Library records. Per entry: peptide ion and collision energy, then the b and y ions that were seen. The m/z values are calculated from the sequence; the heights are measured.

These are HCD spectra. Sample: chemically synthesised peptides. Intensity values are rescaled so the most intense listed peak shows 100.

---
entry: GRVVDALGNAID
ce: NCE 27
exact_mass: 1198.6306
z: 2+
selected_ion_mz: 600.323
data:
  - {mz: 953.516, intensity: 100, ann: "b10"}
  - {mz: 477.262, intensity: 99, ann: "b10^2"}
  - {mz: 441.743, intensity: 40, ann: "b9^2"}
  - {mz: 247.129, intensity: 25, ann: "y2"}
  - {mz: 711.415, intensity: 24, ann: "b7"}
  - {mz: 882.479, intensity: 22, ann: "b9"}
  - {mz: 598.331, intensity: 11, ann: "b6"}
  - {mz: 768.436, intensity: 11, ann: "b8"}
  - {mz: 527.294, intensity: 5, ann: "b5"}
  - {mz: 384.722, intensity: 4, ann: "b8^2"}
  - {mz: 412.267, intensity: 4, ann: "b4"}
  - {mz: 533.804, intensity: 4, ann: "b11^2"}
  - {mz: 134.045, intensity: 2, ann: "y1"}
  - {mz: 318.166, intensity: 2, ann: "y3"}
  - {mz: 489.230, intensity: 2, ann: "y5"}

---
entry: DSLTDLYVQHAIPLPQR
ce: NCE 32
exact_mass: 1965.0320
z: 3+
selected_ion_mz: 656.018
data:
  - {mz: 610.367, intensity: 100, ann: "y5"}
  - {mz: 825.952, intensity: 27, ann: "y14^2"}
  - {mz: 794.488, intensity: 26, ann: "y7"}
  - {mz: 931.547, intensity: 23, ann: "y8"}
  - {mz: 723.451, intensity: 21, ann: "y6"}
  - {mz: 400.230, intensity: 18, ann: "y3"}
  - {mz: 775.428, intensity: 16, ann: "y13^2"}
  - {mz: 1059.606, intensity: 15, ann: "y9"}
  - {mz: 203.066, intensity: 14, ann: "b2"}
  - {mz: 661.372, intensity: 12, ann: "y11^2"}
  - {mz: 717.914, intensity: 12, ann: "y12^2"}
  - {mz: 175.119, intensity: 9, ann: "y1"}
  - {mz: 466.277, intensity: 9, ann: "y8^2"}
  - {mz: 316.150, intensity: 6, ann: "b3"}
  - {mz: 417.198, intensity: 6, ann: "b4"}
  - {mz: 579.841, intensity: 6, ann: "y10^2"}
  - {mz: 1158.674, intensity: 6, ann: "y10"}
  - {mz: 882.494, intensity: 4, ann: "y15^2"}
  - {mz: 513.314, intensity: 3, ann: "y4"}
  - {mz: 305.687, intensity: 2, ann: "y5^2"}
  - {mz: 530.307, intensity: 2, ann: "y9^2"}
  - {mz: 532.225, intensity: 2, ann: "b5"}
  - {mz: 1243.595, intensity: 2, ann: "b11"}
  - {mz: 1321.738, intensity: 2, ann: "y11"}
  - {mz: 303.178, intensity: 1, ann: "y2"}

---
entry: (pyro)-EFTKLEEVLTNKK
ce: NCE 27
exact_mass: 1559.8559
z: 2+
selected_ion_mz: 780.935
data:
  - {mz: 960.536, intensity: 100, ann: "y8"}
  - {mz: 601.334, intensity: 99, ann: "b5"}
  - {mz: 1073.620, intensity: 87, ann: "y9"}
  - {mz: 490.298, intensity: 54, ann: "y4"}
  - {mz: 603.382, intensity: 54, ann: "y5"}
  - {mz: 831.493, intensity: 50, ann: "y7"}
  - {mz: 730.377, intensity: 41, ann: "b6"}
  - {mz: 147.113, intensity: 40, ann: "y1"}
  - {mz: 958.488, intensity: 35, ann: "b8"}
  - {mz: 389.251, intensity: 33, ann: "y3"}
  - {mz: 702.451, intensity: 33, ann: "y6"}
  - {mz: 651.885, intensity: 32, ann: "y11^2"}
  - {mz: 275.208, intensity: 31, ann: "y2"}
  - {mz: 1071.572, intensity: 23, ann: "b9"}
  - {mz: 859.420, intensity: 21, ann: "b7"}
  - {mz: 1414.758, intensity: 21, ann: "b12"}
  - {mz: 488.250, intensity: 16, ann: "b4"}
  - {mz: 1172.620, intensity: 11, ann: "b10"}
  - {mz: 1286.663, intensity: 11, ann: "b11"}
  - {mz: 360.155, intensity: 6, ann: "b3"}
  - {mz: 537.314, intensity: 5, ann: "y9^2"}
  - {mz: 1201.715, intensity: 5, ann: "y10"}
  - {mz: 586.814, intensity: 3, ann: "b10^2"}
  - {mz: 479.748, intensity: 2, ann: "b8^2"}
  - {mz: 707.882, intensity: 2, ann: "b12^2"}
  - {mz: 725.419, intensity: 2, ann: "y12^2"}

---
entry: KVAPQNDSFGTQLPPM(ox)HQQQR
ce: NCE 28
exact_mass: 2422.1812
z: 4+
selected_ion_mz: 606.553
data:
  - {mz: 519.251, intensity: 100, ann: "y8^2"}
  - {mz: 718.857, intensity: 28, ann: "y12^2"}
  - {mz: 575.793, intensity: 21, ann: "y9^2"}
  - {mz: 299.208, intensity: 20, ann: "b3"}
  - {mz: 1037.495, intensity: 15, ann: "y8"}
  - {mz: 840.421, intensity: 13, ann: "b8"}
  - {mz: 470.725, intensity: 9, ann: "y7^2"}
  - {mz: 346.503, intensity: 8, ann: "y8^3"}
  - {mz: 792.391, intensity: 8, ann: "y13^2"}
  - {mz: 690.346, intensity: 7, ann: "y11^2"}
  - {mz: 420.714, intensity: 6, ann: "b8^2"}
  - {mz: 573.283, intensity: 6, ann: "b11^2"}
  - {mz: 753.389, intensity: 6, ann: "b7"}
  - {mz: 940.442, intensity: 6, ann: "y7"}
  - {mz: 987.489, intensity: 6, ann: "b9"}
  - {mz: 524.319, intensity: 5, ann: "b5"}
  - {mz: 835.907, intensity: 5, ann: "y14^2"}
  - {mz: 431.236, intensity: 4, ann: "y3"}
  - {mz: 559.295, intensity: 4, ann: "y4"}
  - {mz: 637.312, intensity: 4, ann: "b12^2"}
  - {mz: 639.822, intensity: 4, ann: "y10^2"}
  - {mz: 696.354, intensity: 4, ann: "y5"}
  - {mz: 709.001, intensity: 4, ann: "y18^3"}
  - {mz: 1044.511, intensity: 4, ann: "b10"}
  - {mz: 175.119, intensity: 3, ann: "y1"}
  - {mz: 522.759, intensity: 3, ann: "b10^2"}
  - {mz: 494.248, intensity: 2, ann: "b9^2"}
  - {mz: 528.596, intensity: 1, ann: "y13^3"}
  - {mz: 638.362, intensity: 1, ann: "b6"}
  - {mz: 693.854, intensity: 1, ann: "b13^2"}
  - {mz: 1273.617, intensity: 1, ann: "b12"}

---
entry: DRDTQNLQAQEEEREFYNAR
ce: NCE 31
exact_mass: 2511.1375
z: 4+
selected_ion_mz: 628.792
data:
  - {mz: 771.353, intensity: 100, ann: "y12^2"}
  - {mz: 835.382, intensity: 62, ann: "y13^2"}
  - {mz: 730.311, intensity: 55, ann: "b6"}
  - {mz: 735.834, intensity: 29, ann: "y11^2"}
  - {mz: 616.269, intensity: 23, ann: "b5"}
  - {mz: 671.805, intensity: 20, ann: "y10^2"}
  - {mz: 843.396, intensity: 12, ann: "b7"}
  - {mz: 422.201, intensity: 11, ann: "b7^2"}
  - {mz: 365.659, intensity: 10, ann: "b6^2"}
  - {mz: 607.283, intensity: 9, ann: "y9^2"}
  - {mz: 891.924, intensity: 9, ann: "y14^2"}
  - {mz: 488.210, intensity: 7, ann: "b4"}
  - {mz: 542.762, intensity: 7, ann: "y8^2"}
  - {mz: 175.119, intensity: 6, ann: "y1"}
  - {mz: 478.241, intensity: 5, ann: "y7^2"}
  - {mz: 948.945, intensity: 5, ann: "y15^2"}
  - {mz: 308.638, intensity: 3, ann: "b5^2"}
  - {mz: 387.162, intensity: 3, ann: "b3"}
  - {mz: 670.331, intensity: 3, ann: "y5"}
  - {mz: 971.454, intensity: 3, ann: "b8"}
  - {mz: 272.135, intensity: 2, ann: "b2"}
  - {mz: 360.199, intensity: 2, ann: "y3"}
  - {mz: 400.190, intensity: 2, ann: "y6^2"}
  - {mz: 521.749, intensity: 2, ann: "b9^2"}
  - {mz: 523.262, intensity: 2, ann: "y4"}
  - {mz: 718.323, intensity: 2, ann: "b17^3"}
  - {mz: 799.373, intensity: 2, ann: "y6"}

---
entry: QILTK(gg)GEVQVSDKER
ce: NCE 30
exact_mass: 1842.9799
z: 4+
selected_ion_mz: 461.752
data:
  - {mz: 573.791, intensity: 100, ann: "y10^2"}
  - {mz: 634.315, intensity: 60, ann: "y5"}
  - {mz: 480.759, intensity: 40, ann: "y8^2"}
  - {mz: 733.384, intensity: 36, ann: "y6"}
  - {mz: 432.257, intensity: 20, ann: "y3"}
  - {mz: 431.225, intensity: 19, ann: "y7^2"}
  - {mz: 497.258, intensity: 19, ann: "y12^3"}
  - {mz: 545.280, intensity: 15, ann: "y9^2"}
  - {mz: 547.283, intensity: 14, ann: "y4"}
  - {mz: 463.576, intensity: 13, ann: "y11^3"}
  - {mz: 861.442, intensity: 13, ann: "y7"}
  - {mz: 534.953, intensity: 10, ann: "y13^3"}
  - {mz: 694.860, intensity: 10, ann: "y11^2"}
  - {mz: 745.384, intensity: 10, ann: "y12^2"}
  - {mz: 175.119, intensity: 9, ann: "y1"}
  - {mz: 317.661, intensity: 9, ann: "y5^2"}
  - {mz: 367.196, intensity: 9, ann: "y6^2"}
  - {mz: 242.150, intensity: 8, ann: "b2"}
  - {mz: 304.162, intensity: 5, ann: "y2"}
  - {mz: 960.511, intensity: 5, ann: "y8"}
  - {mz: 216.632, intensity: 3, ann: "y3^2"}
  - {mz: 355.234, intensity: 2, ann: "b3"}
  - {mz: 572.648, intensity: 2, ann: "y14^3"}
  - {mz: 1146.575, intensity: 2, ann: "y10"}
  - {mz: 274.145, intensity: 1, ann: "y4^2"}
  - {mz: 514.282, intensity: 1, ann: "b13^3"}

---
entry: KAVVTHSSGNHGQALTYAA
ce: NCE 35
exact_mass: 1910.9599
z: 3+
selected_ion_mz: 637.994
data:
  - {mz: 687.847, intensity: 100, ann: "b14^2"}
  - {mz: 652.329, intensity: 65, ann: "b13^2"}
  - {mz: 161.092, intensity: 52, ann: "y2"}
  - {mz: 744.389, intensity: 48, ann: "b15^2"}
  - {mz: 794.913, intensity: 38, ann: "b16^2"}
  - {mz: 588.299, intensity: 25, ann: "b12^2"}
  - {mz: 398.276, intensity: 16, ann: "b4"}
  - {mz: 876.445, intensity: 12, ann: "b17^2"}
  - {mz: 299.208, intensity: 10, ann: "b3"}
  - {mz: 499.324, intensity: 9, ann: "b5"}
  - {mz: 636.383, intensity: 9, ann: "b6"}
  - {mz: 559.789, intensity: 8, ann: "b11^2"}
  - {mz: 324.155, intensity: 6, ann: "y3"}
  - {mz: 1118.570, intensity: 6, ann: "b11"}
  - {mz: 200.139, intensity: 4, ann: "b2"}
  - {mz: 318.695, intensity: 4, ann: "b6^2"}
  - {mz: 723.415, intensity: 4, ann: "b7"}
  - {mz: 1175.592, intensity: 4, ann: "b12"}
  - {mz: 362.211, intensity: 3, ann: "b7^2"}
  - {mz: 981.511, intensity: 3, ann: "b10"}
  - {mz: 425.203, intensity: 1, ann: "y4"}
  - {mz: 491.259, intensity: 1, ann: "b10^2"}

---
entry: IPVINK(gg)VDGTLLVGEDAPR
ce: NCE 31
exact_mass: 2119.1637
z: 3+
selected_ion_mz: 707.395
data:
  - {mz: 644.300, intensity: 100, ann: "y6"}
  - {mz: 743.368, intensity: 78, ann: "y7"}
  - {mz: 856.452, intensity: 41, ann: "y8"}
  - {mz: 343.209, intensity: 17, ann: "y3"}
  - {mz: 272.172, intensity: 13, ann: "y2"}
  - {mz: 310.213, intensity: 12, ann: "b3"}
  - {mz: 587.278, intensity: 11, ann: "y5"}
  - {mz: 632.867, intensity: 11, ann: "b11^2"}
  - {mz: 211.144, intensity: 10, ann: "b2"}
  - {mz: 969.536, intensity: 10, ann: "y9"}
  - {mz: 458.236, intensity: 9, ann: "y4"}
  - {mz: 175.119, intensity: 5, ann: "y1"}
  - {mz: 878.546, intensity: 5, ann: "b7"}
  - {mz: 1242.632, intensity: 5, ann: "y12"}
  - {mz: 372.188, intensity: 4, ann: "y7^2"}
  - {mz: 537.340, intensity: 4, ann: "b5"}
  - {mz: 779.477, intensity: 4, ann: "b6"}
  - {mz: 955.521, intensity: 4, ann: "y17^2"}
  - {mz: 993.573, intensity: 4, ann: "b8"}
  - {mz: 1151.642, intensity: 4, ann: "b10"}
  - {mz: 423.297, intensity: 3, ann: "b4"}
  - {mz: 497.290, intensity: 3, ann: "b8^2"}
  - {mz: 576.325, intensity: 3, ann: "b10^2"}
  - {mz: 1050.594, intensity: 3, ann: "b9"}
  - {mz: 1127.605, intensity: 3, ann: "y11"}
  - {mz: 428.730, intensity: 2, ann: "y8^2"}
  - {mz: 849.444, intensity: 2, ann: "y15^2"}
  - {mz: 1070.584, intensity: 2, ann: "y10"}
  - {mz: 1264.726, intensity: 2, ann: "b11"}

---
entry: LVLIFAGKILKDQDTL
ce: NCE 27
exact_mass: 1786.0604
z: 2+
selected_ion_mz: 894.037
data:
  - {mz: 326.244, intensity: 100, ann: "b3"}
  - {mz: 213.160, intensity: 97, ann: "b2"}
  - {mz: 787.961, intensity: 50, ann: "y14^2"}
  - {mz: 1348.747, intensity: 48, ann: "y12"}
  - {mz: 777.966, intensity: 47, ann: "b14^2"}
  - {mz: 1130.642, intensity: 45, ann: "y10"}
  - {mz: 1201.679, intensity: 34, ann: "y11"}
  - {mz: 439.328, intensity: 32, ann: "b4"}
  - {mz: 719.357, intensity: 31, ann: "y6"}
  - {mz: 731.419, intensity: 24, ann: "y13^2"}
  - {mz: 832.441, intensity: 24, ann: "y7"}
  - {mz: 828.490, intensity: 22, ann: "b15^2"}
  - {mz: 674.877, intensity: 21, ann: "y12^2"}
  - {mz: 955.634, intensity: 19, ann: "b9"}
  - {mz: 1068.718, intensity: 17, ann: "b10"}
  - {mz: 837.495, intensity: 15, ann: "y15^2"}
  - {mz: 945.525, intensity: 13, ann: "y8"}
  - {mz: 1073.620, intensity: 11, ann: "y9"}
  - {mz: 586.396, intensity: 10, ann: "b5"}
  - {mz: 1461.831, intensity: 8, ann: "y13"}
  - {mz: 656.424, intensity: 7, ann: "b12^2"}
  - {mz: 1196.813, intensity: 7, ann: "b11"}
  - {mz: 1311.840, intensity: 7, ann: "b12"}
  - {mz: 132.102, intensity: 6, ann: "y1"}
  - {mz: 476.235, intensity: 6, ann: "y4"}
  - {mz: 591.262, intensity: 6, ann: "y5"}
  - {mz: 842.550, intensity: 6, ann: "b8"}
  - {mz: 1574.915, intensity: 5, ann: "y14"}
  - {mz: 233.150, intensity: 4, ann: "y2"}